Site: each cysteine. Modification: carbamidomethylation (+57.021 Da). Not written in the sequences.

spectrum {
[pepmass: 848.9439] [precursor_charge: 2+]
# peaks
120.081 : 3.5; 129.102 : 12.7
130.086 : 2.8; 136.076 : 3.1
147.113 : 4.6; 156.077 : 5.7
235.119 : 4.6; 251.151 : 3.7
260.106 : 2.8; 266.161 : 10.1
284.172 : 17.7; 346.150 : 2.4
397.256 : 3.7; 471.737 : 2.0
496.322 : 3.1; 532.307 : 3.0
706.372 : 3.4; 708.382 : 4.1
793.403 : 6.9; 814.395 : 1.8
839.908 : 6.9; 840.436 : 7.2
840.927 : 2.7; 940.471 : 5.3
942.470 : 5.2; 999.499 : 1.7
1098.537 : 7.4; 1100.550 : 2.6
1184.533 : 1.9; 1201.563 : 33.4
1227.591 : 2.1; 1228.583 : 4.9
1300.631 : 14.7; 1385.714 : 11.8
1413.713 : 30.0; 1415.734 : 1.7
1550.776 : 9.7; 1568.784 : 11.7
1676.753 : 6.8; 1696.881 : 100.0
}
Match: RYIFQYQSDVIHK
Certainty: almost certain
Modified residues: none
Chemical formula: C79H117N21O21
Theoretical neutral mass: 1695.8733 Da
Backbone bonds with an ion: 6 of 12
From protein: Vitellogenin (NEMVEDRAFT_v1g205229, A7S177)
Location: 21-33
Organism: Nematostella vectensis
Interpreted peaks:
y1	147.11
y2	284.17
y3	397.26
y4	496.32
b5	708.38
b7	999.50
b9	1201.56
b10	1300.63
b11	1413.71
b12	1550.78
y1-H2O	129.10
y1-NH3	130.09
y2-H2O	266.16
b9-NH3	1184.53
a11	1385.71
parent-NH3^2+	840.44
parent	1696.88
immonium F	120.08
immonium Y	136.08

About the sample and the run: This one is from Nematostella vectensis. Cleaved with trypsin. The data come from Q Exactive. Fragment m/z values are singly charged equivalents where a charge could be assigned, and as recorded otherwise.